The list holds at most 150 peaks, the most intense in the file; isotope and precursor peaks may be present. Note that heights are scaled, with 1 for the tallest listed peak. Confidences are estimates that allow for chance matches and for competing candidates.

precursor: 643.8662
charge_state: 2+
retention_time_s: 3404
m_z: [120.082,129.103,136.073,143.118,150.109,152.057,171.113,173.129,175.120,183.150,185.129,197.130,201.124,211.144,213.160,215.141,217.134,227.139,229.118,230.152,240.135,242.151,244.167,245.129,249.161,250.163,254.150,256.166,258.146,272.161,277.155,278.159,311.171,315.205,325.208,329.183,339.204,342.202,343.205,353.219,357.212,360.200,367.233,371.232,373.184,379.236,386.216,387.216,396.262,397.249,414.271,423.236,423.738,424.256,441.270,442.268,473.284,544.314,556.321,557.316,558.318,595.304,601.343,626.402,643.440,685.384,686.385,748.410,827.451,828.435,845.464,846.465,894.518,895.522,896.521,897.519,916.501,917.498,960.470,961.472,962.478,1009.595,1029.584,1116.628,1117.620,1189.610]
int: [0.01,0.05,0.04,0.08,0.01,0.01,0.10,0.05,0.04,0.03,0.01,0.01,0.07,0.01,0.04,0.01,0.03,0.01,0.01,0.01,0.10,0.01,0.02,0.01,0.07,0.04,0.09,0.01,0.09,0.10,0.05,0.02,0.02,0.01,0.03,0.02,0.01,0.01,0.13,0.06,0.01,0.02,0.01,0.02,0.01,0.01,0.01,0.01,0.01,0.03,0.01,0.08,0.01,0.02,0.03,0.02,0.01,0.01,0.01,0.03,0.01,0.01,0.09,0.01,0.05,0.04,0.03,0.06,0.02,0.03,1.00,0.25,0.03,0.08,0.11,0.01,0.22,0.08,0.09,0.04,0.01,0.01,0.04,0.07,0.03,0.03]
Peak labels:
120.082  imm(F)
143.118  a2
171.113  b2
173.129  internal SL-CO
175.120  y1
185.129  internal LA
201.124  internal SL
217.134  internal PF-CO
230.152  a3
240.135  b3-H2O
242.151  internal GAL
245.129  internal PF
254.150  internal ASL-H2O
256.166  internal ALA
258.146  b3
272.161  internal ASL
353.219  b4-H2O
360.200  y3
371.232  b4
423.236  y8²⁺
423.738  y8²⁺ isotope
424.256  b5-H2O
473.284  y4
601.343  y6
748.410  y7
828.435  y8-NH3
845.464  y8
846.465  y8 isotope
916.501  y9
917.498  y9 isotope
1029.584  y10
1116.628  y11
Plausible peptides: {"VASLAPFGALANR": "very strong"}
Modified residues: none; Theoretical neutral mass: 1285.7143 Da; Precursor mass error: +2.8 ppm; Share of listed intensity explained: 66%; Observed mass: 1285.718 Da

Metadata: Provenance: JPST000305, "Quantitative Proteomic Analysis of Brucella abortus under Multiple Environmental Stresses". Material from Brucella abortus was analysed. Experimental condition: strain: 104-M; material: cells. The digesting enzyme was trypsin. Instrument: Q Exactive.